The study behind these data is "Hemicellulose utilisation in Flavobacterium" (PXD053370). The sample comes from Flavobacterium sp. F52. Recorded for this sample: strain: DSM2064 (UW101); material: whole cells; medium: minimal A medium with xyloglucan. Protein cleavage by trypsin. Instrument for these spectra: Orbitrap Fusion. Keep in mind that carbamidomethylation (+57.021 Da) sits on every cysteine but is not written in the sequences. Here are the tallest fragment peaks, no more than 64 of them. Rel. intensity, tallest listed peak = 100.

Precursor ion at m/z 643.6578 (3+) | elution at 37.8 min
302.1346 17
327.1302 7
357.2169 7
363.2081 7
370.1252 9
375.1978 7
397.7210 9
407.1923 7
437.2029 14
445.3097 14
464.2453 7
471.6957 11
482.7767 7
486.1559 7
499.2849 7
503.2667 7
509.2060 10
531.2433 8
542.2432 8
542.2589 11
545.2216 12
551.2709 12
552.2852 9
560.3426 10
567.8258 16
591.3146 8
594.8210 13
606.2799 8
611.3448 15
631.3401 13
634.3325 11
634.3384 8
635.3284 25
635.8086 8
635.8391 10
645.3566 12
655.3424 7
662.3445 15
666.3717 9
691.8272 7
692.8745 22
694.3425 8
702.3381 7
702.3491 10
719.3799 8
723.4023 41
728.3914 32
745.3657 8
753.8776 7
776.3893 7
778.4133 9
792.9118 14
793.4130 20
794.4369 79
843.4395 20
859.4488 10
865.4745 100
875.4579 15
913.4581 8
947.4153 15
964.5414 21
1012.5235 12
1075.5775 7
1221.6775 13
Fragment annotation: 445.31 -> y4, 560.34 -> y5 +D, 723.40 -> y6 +Y, 794.44 -> y7 +A, 397.72 -> y7++, 865.47 -> y8 +A, 964.54 -> y9 +V, 482.78 -> y9++, 567.83 -> y11++ +GL, 1221.68 -> y12 +S, 611.34 -> y12++, 692.87 -> y13++ +Y, 728.39 -> y14++ +A, 792.91 -> y15++ +E, 843.44 -> y16++ +T, 545.22 -> b5, 719.38 -> y14-H2O++, 327.13 -> b3-H2O, 947.42 -> b9-H2O, 302.13 -> TEA internal, 407.19 -> YDK internal, 793.41 -> y15++ M+1
Peptide candidates:
1) NETEAYSGLVAAYDKLGK (0.99)
Molecular formula: C85H133N21O30; Matched intensity: 55%; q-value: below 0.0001; Order not fixed by the main ion series: N1-E2, G8-L9, K15-K18